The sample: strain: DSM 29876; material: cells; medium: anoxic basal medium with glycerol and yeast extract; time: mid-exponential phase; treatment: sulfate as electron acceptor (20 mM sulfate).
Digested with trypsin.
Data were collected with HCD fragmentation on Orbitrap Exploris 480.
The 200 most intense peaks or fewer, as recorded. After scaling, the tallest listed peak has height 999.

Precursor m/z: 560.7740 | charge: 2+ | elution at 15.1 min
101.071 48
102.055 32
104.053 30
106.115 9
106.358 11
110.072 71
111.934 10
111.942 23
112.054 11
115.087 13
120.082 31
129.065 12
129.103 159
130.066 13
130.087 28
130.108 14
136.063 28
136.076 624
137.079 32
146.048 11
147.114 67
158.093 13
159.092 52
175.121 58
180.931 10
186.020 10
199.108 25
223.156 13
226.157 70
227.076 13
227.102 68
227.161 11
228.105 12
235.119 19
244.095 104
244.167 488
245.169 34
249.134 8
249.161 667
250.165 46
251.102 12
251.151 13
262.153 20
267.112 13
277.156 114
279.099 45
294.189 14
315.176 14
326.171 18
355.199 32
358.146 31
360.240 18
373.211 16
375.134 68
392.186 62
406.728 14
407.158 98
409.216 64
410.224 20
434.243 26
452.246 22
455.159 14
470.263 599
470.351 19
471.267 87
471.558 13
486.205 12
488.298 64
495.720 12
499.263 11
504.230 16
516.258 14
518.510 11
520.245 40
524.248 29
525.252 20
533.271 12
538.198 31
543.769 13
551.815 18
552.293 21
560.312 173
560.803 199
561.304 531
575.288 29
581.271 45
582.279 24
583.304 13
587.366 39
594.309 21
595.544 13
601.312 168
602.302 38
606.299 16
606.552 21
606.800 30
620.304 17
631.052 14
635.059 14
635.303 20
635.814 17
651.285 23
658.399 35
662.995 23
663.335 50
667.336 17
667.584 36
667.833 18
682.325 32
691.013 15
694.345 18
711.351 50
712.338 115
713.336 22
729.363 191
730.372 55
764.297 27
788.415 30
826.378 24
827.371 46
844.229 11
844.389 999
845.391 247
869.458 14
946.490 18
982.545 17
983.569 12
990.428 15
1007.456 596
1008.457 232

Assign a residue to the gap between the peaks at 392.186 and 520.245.
The match is glutamine (Q): gap 128.059, residue mass 128.059.

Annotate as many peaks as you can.
101.071 (Q immonium), 102.055 (E immonium), 104.053 (M immonium), 129.103 (y_1-H2O), 130.087 (y_1-NH3), 130.108 (y_1-H2O+i), 136.076 (Y immonium), 137.079 (Y immonium+i), 147.114 (y_1), 199.108 (internal PE-CO), 226.157 (y_2-H2O), 227.102 (internal PE), 227.161 (y_2-H2O+i), 228.105 (internal PE+i), 244.095 (internal DQ), 244.167 (y_2), 245.169 (y_2+i), 249.161 (a_2), 250.165 (a_2+i), 251.102 (internal YD-CO), 277.156 (b_2), 279.099 (internal YD), 355.199 (y_3-H2O), 358.146 (internal MPE), 373.211 (y_3), 375.134 (internal DQM), 392.186 (b_3), 407.158 (internal YDQ), 470.263 (y_4), 471.267 (y_4+i), 486.205 (internal QMPE), 495.720 (y_8-NH3^2), 504.230 (y_8^2), 520.245 (b_4), 538.198 (internal YDQM), 651.285 (b_5), 711.351 (y_6-H2O), 712.338 (y_6-NH3), 713.336 (y_6-NH3+i), 729.363 (y_6), 730.372 (y_6+i), 826.378 (y_7-H2O), 827.371 (y_7-NH3), 844.389 (y_7), 845.391 (y_7+i), 990.428 (y_8-NH3), 1007.456 (y_8), 1008.457 (y_8+i)

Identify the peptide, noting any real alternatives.
1. IYDQMPEPK	very strong
Probable second peptide in the scan: GAEHPHLAQKPEVWAVQGKR/4 at m/z 560.31, with 129.065 (b_2), 175.121 (y_1), 360.240 (y_3), 488.298 (y_4), 587.366 (y_5), 658.399 (y_6)